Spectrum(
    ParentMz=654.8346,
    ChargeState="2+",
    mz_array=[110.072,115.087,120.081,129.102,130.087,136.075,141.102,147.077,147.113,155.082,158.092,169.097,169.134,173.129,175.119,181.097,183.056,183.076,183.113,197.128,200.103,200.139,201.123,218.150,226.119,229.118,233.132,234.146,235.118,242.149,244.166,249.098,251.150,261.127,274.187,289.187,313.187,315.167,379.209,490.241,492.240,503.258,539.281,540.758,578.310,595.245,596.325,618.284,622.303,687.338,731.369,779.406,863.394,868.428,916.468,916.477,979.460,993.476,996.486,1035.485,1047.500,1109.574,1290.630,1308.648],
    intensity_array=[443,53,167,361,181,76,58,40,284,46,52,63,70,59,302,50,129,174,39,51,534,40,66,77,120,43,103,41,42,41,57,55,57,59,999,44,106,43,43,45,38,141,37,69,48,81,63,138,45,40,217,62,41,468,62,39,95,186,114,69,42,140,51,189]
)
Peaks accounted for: 110.072 is immonium H | 158.092 is y_1-NH3 | 175.119 is y_1 | 183.076 is b_2-NH3 | 200.103 is b_2 | 201.123 is int(LD-CO) | 229.118 is int(LD) | 242.149 is int(QL) | 251.150 is int(HL) | 274.187 is y_2 | 313.187 is b_3 | 379.209 is int(LQH) | 503.258 is y_4 | 578.310 is b_5 | 618.284 is y_5 | 731.369 is y_6 | 868.428 is y_7 | 979.460 is y_8-NH3 | 996.486 is y_8 | 1035.485 is b_9 | 1109.574 is y_9
Interpretation: AQLQHLDNDVR
Estimated confidence: almost certain
Chemical formula: C54H89N19O19
Calculated mass: 1307.6582 Da
Share of listed intensity explained: 55%
Cleavages seen: 8 of 10
Precursor neutral mass: 1307.655 Da

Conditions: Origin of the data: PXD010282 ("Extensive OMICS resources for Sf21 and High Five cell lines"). The study covers Spodoptera frugiperda and Trichoplusia ni. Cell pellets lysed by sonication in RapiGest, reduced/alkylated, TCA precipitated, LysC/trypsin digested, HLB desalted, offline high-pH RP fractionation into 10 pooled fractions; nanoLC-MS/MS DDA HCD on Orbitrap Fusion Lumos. Sample conditions: strain: Sf21; material: cells; extract: tryptic peptides, high pH reversed-phase prefractionated; method: MaxQuant Andromeda peak list, HCD FTMS. enzyme=trypsin. Fragment m/z values are singly charged equivalents where a charge could be assigned, and as recorded otherwise.